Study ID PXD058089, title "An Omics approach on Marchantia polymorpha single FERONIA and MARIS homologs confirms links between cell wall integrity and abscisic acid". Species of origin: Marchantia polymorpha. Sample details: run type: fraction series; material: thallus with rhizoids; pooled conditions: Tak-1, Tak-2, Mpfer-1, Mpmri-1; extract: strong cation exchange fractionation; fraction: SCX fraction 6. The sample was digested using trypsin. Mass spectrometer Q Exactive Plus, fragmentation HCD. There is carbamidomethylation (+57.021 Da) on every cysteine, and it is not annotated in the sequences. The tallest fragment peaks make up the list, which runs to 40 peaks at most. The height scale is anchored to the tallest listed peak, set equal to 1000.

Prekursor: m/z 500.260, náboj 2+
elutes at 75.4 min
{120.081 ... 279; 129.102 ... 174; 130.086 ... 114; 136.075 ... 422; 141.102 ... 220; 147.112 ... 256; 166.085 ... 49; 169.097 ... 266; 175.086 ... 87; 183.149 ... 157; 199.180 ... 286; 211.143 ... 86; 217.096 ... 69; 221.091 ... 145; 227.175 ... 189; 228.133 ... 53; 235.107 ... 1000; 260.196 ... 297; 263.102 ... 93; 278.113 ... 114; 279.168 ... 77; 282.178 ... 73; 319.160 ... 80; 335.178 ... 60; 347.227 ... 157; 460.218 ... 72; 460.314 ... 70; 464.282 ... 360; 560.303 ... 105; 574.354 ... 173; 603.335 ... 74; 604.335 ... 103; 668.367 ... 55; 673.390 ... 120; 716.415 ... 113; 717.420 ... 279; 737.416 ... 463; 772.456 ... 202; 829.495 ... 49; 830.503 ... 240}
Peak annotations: 147.112 is y1, 260.196 is y2, 347.227 is y3, 460.314 is y4, 574.354 is y5, 737.416 is y6, 263.102 is b2, 129.102 is y1-H2O, 130.086 is y1-NH3, 279.168 is y5-NH3²⁺, 235.107 is a2, 228.133 is int. NI, 278.113 is int. YN, 120.081 is imm(F), 136.075 is imm(Y)
Best hit: DFYNISIK
Reliability: 0.99
PTMs: none | Formula: C47H70N10O14 | Share of listed intensity explained: 51% | Bonds covered: 6 of 7 | Observed mass: 998.505 Da | Order not fixed by the main ion series: D1-F2
Likely also present: APLLEVDLK [z=2] - 169.097 is b2, 282.178 is b3, 603.335 is y5, 716.415 is y6, 829.495 is y7